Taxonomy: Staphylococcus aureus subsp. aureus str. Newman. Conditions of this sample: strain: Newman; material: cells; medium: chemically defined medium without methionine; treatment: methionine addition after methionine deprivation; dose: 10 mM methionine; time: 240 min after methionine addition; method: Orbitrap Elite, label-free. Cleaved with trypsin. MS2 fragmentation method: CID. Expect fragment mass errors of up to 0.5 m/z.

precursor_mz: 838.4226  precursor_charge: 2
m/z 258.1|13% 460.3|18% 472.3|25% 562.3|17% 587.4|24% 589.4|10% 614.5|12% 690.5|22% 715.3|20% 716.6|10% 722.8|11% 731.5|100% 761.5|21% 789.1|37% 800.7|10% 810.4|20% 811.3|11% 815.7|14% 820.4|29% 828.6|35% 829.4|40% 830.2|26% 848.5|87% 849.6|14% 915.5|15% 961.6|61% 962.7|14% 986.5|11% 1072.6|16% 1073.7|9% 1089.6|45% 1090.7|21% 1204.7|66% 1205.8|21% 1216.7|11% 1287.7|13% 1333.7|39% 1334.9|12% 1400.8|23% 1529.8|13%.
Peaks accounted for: 460.3 y4+, 589.4 y5+ +E, 690.5 y6+ +T, 761.5 y7+ +A, 848.5 y8+ +S, 961.6 y9+ +I, 1089.6 y10+ +Q, 1204.7 y11+ +D, 1333.7 y12+ +E, 731.5 y13++ +K, 789.1 y14++ +D, 472.3 b4+, 587.4 b5+ +D, 715.3 b6+ +Q, 828.6 b7+ +I, 915.5 b8+ +S, 986.5 b9+ +A, 1216.7 b11+ +TE, 1287.7 b12+ +A, 1400.8 b13+ +I, 1529.8 b14+ +E, 258.1 y2-H2O+, 1072.6 y10-NH3+, 810.4 b7-H2O+, 829.4 precursor-H2O++, 811.3 b7-H2O+ iso1, 849.6 y8+ iso1, 962.7 y9+ iso1, 1073.7 y10-NH3+ iso1, 1090.7 y10+ iso1, 1205.8 y11+ iso1, 1334.9 y12+ iso1
Plausible peptides:
1. VDKEDQISATEAIEK [near certain]
Modifications: none
Theoretical neutral mass: 1674.8312 Da
Error: -0.3 ppm
Explained intensity: 88%
Bond coverage: 14 of 14
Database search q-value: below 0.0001
Source protein: Uncharacterized protein SAV0385 (SAV0385, P60854)
Position in protein: 220-234
Measured neutral mass: 1674.831 Da